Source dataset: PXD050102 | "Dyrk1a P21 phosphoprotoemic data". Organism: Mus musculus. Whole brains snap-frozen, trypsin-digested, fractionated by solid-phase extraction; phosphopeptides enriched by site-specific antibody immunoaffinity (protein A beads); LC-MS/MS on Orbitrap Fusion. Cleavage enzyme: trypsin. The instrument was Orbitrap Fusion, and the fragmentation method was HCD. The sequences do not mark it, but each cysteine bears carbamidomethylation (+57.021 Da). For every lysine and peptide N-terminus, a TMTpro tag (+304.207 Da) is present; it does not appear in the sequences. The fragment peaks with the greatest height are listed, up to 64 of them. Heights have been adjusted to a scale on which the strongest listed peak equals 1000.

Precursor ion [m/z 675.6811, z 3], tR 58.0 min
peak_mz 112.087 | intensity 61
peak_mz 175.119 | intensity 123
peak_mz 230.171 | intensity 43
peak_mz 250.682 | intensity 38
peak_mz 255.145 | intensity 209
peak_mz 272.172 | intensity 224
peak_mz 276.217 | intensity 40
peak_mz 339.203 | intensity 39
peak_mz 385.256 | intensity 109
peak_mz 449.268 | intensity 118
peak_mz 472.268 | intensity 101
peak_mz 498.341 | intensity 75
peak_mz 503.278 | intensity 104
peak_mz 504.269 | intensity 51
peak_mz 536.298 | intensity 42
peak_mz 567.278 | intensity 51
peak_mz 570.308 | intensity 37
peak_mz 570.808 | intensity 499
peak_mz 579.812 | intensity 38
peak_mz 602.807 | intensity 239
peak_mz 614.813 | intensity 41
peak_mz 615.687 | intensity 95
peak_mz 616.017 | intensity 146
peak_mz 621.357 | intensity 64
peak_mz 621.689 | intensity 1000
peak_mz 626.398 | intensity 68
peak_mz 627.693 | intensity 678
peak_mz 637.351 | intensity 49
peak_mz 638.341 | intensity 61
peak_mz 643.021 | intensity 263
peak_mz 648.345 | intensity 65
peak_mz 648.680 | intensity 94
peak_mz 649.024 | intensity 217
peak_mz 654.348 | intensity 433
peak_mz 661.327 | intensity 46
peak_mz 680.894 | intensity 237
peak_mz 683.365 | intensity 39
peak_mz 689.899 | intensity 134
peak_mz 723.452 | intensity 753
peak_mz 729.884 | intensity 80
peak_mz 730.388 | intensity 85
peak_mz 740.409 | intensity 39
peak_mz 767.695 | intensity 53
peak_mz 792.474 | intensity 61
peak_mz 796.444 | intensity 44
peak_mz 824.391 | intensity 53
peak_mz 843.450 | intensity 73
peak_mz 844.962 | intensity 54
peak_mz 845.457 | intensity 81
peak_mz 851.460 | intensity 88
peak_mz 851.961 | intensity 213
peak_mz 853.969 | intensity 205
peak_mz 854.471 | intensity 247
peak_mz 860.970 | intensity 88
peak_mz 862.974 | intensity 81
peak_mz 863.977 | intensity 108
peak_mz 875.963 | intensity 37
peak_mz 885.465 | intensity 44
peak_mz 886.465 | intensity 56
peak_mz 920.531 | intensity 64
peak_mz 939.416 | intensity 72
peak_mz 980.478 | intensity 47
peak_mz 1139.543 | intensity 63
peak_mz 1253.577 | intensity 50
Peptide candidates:
#1 M(ox)DGNLRQS(ph)PQLLPR | 99%
PTMs: oxidation on M1 and phosphorylation on S8
Molecular formula: C76[13C]7H143N24[15N]2O28PS
Monoisotopic mass: 2024.0199 Da
Precursor mass error: +0.8 ppm
Share of listed intensity explained: 38%
Protein's organism: Mus musculus
Neutral mass: 2024.021 Da
Peak assignments: 175.12 is y1, 272.17 is y2, 385.26 is y3, 498.34 is y4, 626.40 is y5, 723.45 is y6, 729.88 is y12^2, 567.28 is b2, 504.27 is b6^2, 255.15 is y2-17, 792.47 is y7-98, 920.53 is y8-98, 680.89 is y12-98^2, 503.28 is b2-64, 602.81 is b8-98^2, 643.02 is parent-98^3, 654.35 is parent-64^3, 339.20 is int. PQL, 112.09 is imm(R-17), 730.39 is y12^2 iso1